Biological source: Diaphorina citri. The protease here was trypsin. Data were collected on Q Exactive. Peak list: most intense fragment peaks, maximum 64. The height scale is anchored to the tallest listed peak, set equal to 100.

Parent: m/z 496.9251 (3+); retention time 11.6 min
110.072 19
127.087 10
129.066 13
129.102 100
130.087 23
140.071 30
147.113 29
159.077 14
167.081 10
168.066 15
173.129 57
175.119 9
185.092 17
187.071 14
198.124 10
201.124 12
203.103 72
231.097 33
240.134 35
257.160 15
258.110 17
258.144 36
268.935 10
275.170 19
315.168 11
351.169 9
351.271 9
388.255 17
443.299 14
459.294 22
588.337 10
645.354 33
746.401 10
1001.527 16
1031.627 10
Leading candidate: TEEKGPTTGEAIQK
Match confidence: 99%
Modifications: none
Monoisotopic mass: 1487.7468 Da
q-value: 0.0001
Source protein: Charged multivesicular body protein 4c isoform X1 (LOC103507316, A0A1S3CXS3)
Protein positions: 11-24
Marked peaks: 129.10 -> y1-H2O | 130.09 -> y1-NH3 | 147.11 -> y1 | 159.08 -> int(TG) | 187.07 -> int(GE) | 203.10 -> a2 | 231.10 -> b2 | 257.16 -> y2-H2O | 258.11 -> int(GEA) | 258.14 -> y2-NH3 | 275.17 -> y2 | 315.17 -> int(EKG) | 388.26 -> y3 | 459.29 -> y4 | 588.34 -> y5 | 645.35 -> y6 | 746.40 -> y7 | 1001.53 -> y10